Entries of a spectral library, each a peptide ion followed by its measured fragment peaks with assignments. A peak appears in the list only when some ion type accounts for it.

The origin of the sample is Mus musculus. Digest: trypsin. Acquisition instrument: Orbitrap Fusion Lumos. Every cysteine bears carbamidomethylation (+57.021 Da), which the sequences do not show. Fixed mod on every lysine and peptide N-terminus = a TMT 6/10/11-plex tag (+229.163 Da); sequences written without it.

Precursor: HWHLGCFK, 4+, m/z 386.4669
120.081 100 <immonium F>
133.043 10 <immonium C(cam)>
159.092 5 <immonium W>
184.119 2 <b(1)++>
223.156 3 <internal HL-CO>
230.171 54 <tag ion>
251.151 3 <internal HL>
277.159 1 <b(2)++>
296.151 5 <internal WH-CO>
324.146 3 <internal WH>
339.235 9 <a(1)>
345.688 18 <b(3)++>
359.250 2 <y(1)-NH3>
367.230 43 <b(1)>
376.277 59 <y(1)>
402.230 1 <b(4)++>
430.741 3 <b(5)++>
523.345 8 <y(2)>
525.315 8 <a(2)>
553.310 21 <b(2)>
662.374 3 <a(3)>
690.368 7 <b(3)>
Confidence in the match: near certain

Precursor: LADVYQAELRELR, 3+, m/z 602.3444
136.076 78 <immonium Y>
158.093 8 <y(1)-NH3>
175.119 43 <y(1)>
230.171 51 <tag ion>
271.177 4 <y(2)-NH3>
286.140 5 <internal ADV>
288.204 46 <y(2)>
292.130 7 <internal YQ>
315.260 7 <a(1)>
343.255 15 <b(1)>
343.720 20 <y(5)++>
399.236 8 <y(3)-H2O>
414.292 9 <b(2)>
417.246 11 <y(3)>
507.790 4 <y(8)++>
529.319 100 <b(3)>
556.321 8 <y(4)-NH3>
600.393 7 <a(4)>
628.388 60 <b(4)>
638.855 27 <y(10)++>
669.405 13 <y(5)-NH3>
686.431 4 <y(5)>
694.891 7 <b(10)++>
731.887 10 <y(12)++>
759.412 6 <b(11)++>
759.912 6 <b(11)++ iso1>
791.451 22 <b(5)>
798.447 11 <y(6)-NH3>
869.485 25 <y(7)-NH3>
919.509 9 <b(6)>
997.542 16 <y(8)-NH3>
1119.590 4 <b(8)>
1160.606 12 <y(9)-NH3>
1445.752 5 <y(12)-NH3>
Confidence in the match: near certain

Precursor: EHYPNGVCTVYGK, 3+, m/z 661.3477
133.043 11 <immonium C(cam)>
136.076 37 <immonium Y>
184.108 4 <internal PN-CO>
212.103 16 <internal PN>
230.171 38 <tag ion>
234.091 4 <internal CT-CO>
244.076 8 <internal CT-H2O>
248.640 4 <b(2)++>
262.086 5 <internal CT>
269.125 32 <internal PNG>
273.135 2 <internal HY-CO>
301.130 3 <internal HY>
330.172 11 <b(3)++>
331.219 7 <a(1)>
359.214 32 <b(1)>
368.194 5 <internal PNGV>
376.277 20 <y(1)>
378.699 3 <b(4)++>
432.189 3 <internal YPNG>
433.298 67 <y(2)>
435.720 18 <b(5)++>
455.225 3 <b(6)-H2O++>
464.230 55 <b(6)++>
468.278 19 <a(2)>
496.273 99 <b(2)>
505.253 2 <b(7)-NH3++>
513.765 9 <b(7)++>
596.362 88 <y(3)>
631.341 32 <a(3)>
659.336 100 <b(3)>
695.430 21 <y(4)>
796.478 13 <y(5)>
870.432 6 <b(5)>
927.454 12 <b(6)>
956.509 12 <y(6)>
998.527 5 <a(7)>
1026.523 6 <b(7)>
Confidence in the match: near certain

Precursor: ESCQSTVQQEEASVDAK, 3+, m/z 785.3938
230.170 65 <tag ion>
359.214 20 <b(1)>
376.276 74 <y(1)>
447.313 100 <y(2)>
562.341 67 <y(3)>
606.275 45 <b(3)>
661.407 29 <y(4)>
734.332 44 <b(4)>
748.442 47 <y(5)>
819.477 35 <y(6)>
821.368 47 <b(5)>
904.399 51 <b(6)-H2O>
922.413 68 <b(6)>
1003.472 21 <b(7)-H2O>
1004.471 22 <b(7)-H2O iso1>
1021.483 43 <b(7)>
1149.541 25 <b(8)>
Confidence in the match: near certain